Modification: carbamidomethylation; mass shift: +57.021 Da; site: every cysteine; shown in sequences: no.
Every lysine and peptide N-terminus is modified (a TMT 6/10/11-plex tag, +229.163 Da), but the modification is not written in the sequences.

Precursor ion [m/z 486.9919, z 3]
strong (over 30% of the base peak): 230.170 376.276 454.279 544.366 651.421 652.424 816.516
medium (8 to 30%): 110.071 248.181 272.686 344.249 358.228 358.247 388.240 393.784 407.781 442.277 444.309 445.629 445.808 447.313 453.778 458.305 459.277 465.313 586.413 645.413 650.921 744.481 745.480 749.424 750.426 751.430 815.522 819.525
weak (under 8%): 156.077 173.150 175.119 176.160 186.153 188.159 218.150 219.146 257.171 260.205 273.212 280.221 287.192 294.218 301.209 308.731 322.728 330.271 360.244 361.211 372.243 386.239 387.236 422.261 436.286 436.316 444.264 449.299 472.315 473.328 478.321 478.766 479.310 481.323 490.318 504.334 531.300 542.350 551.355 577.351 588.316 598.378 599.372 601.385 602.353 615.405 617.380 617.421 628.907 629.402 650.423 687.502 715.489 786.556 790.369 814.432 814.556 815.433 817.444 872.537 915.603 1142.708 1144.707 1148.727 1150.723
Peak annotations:
  376.276 y(1) +K
  447.313 y(2) +A
  544.366 y(3) +P
  272.686 y(3)(2+)
  645.413 y(4) +T
  744.481 y(5) +V
  815.522 y(6) +A
  872.537 y(7) +G
  294.218 b(1)(2+) +K
  322.728 b(2)(2+) +G
  715.489 b(3) +A
  358.247 b(3)(2+)
  814.556 b(4) +V
  407.781 b(4)(2+)
  915.603 b(5) +T
  458.305 b(5)(2+)
  542.350 b(7)(2+) +PA
  449.299 b(5)-18(2+)
  786.556 a(4)
  230.170 whole tag
Match: KGAVTPAK
Confidence in the match: 99%
Theoretical neutral mass: 1457.9538 Da | Precursor mass error: +0.0 ppm | Explained intensity: 31% | Cleavages seen: 7 of 7 | Protein: Nucleolin (Ncl, P13383) | Location: 125-132 | Protein's organism: Rattus norvegicus | Neutral mass: 1457.954 Da | Order not fixed by the main ion series: none

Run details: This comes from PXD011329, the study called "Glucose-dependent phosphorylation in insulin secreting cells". The sample originates from Rattus norvegicus. Experimental condition: strain: INS-1E; material: cell lysate; medium: Krebs-Ringer bicarbonate HEPES buffer; multiplexed conditions: high glucose 16.7 mM and low glucose 2.5 mM at 5, 30 and 60 min. Cleavage enzyme: trypsin. What were the spectra measured on? LTQ Orbitrap Elite.